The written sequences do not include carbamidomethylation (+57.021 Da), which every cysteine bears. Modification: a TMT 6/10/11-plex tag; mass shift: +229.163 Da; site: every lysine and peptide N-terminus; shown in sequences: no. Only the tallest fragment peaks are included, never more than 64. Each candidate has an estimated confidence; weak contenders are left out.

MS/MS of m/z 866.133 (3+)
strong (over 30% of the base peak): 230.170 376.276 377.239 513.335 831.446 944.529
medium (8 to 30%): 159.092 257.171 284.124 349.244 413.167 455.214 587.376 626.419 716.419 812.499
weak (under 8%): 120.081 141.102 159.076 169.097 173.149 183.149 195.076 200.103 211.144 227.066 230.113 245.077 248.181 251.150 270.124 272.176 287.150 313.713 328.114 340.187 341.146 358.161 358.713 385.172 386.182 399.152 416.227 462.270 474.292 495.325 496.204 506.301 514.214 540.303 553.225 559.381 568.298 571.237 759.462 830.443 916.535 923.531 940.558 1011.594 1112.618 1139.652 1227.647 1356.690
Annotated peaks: immonium F at 120.081, internal PA-CO at 141.102, internal TG at 159.076, immonium W at 159.092, internal PA at 169.097, internal PL-CO at 183.149, internal AQ at 200.103, internal PL at 211.144, internal ED-H2O at 227.066, internal TGA at 230.113, intact tag at 230.170, internal ED at 245.077, internal LH at 251.150, y2 2+ at 257.171, internal PAD at 284.124, y3 2+ at 313.713, internal PLE at 340.187, a1 at 349.244, internal LED at 358.161, y1 at 376.276, b1 at 377.239, internal AQW at 386.182, internal PADE at 413.167, internal PLED at 455.214, y5-NH3 2+ at 462.270, b2 at 474.292, y2-H2O at 495.325, y6 2+ at 506.301, y2 at 513.335, internal PADET at 514.214, a3 at 559.381, internal PLEDI at 568.298, internal PADETG at 571.237, b3 at 587.376, y3 at 626.419, b4 at 716.419, y4 at 812.499, b5 at 831.446, a6 at 916.535, y5-NH3 at 923.531, y5 at 940.558, b6 at 944.529, y6 at 1011.594, b8 at 1112.618, y8 at 1139.652, b9 at 1227.647, b10 at 1356.690
Possible sequences:
1. FPLEDIPADETGAAQWLHK - secure
Modifications: only the fixed ones; Formula: C114[13C]8H184N26[15N]2O34; Theoretical neutral mass: 2595.3739 Da; Intensity explained: 93%; Protein: 1-acylglycerol-3-phosphate O-acyltransferase 3 (Predicted), isoform CRA_b (Agpat3, A6JK33); Neutral mass: 2595.377 Da

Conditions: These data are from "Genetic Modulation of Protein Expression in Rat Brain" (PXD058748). Sample species: Rattus norvegicus. Recorded for this sample: material: whole brain. Proteolysis: trypsin. Acquisition: HCD on Orbitrap Fusion.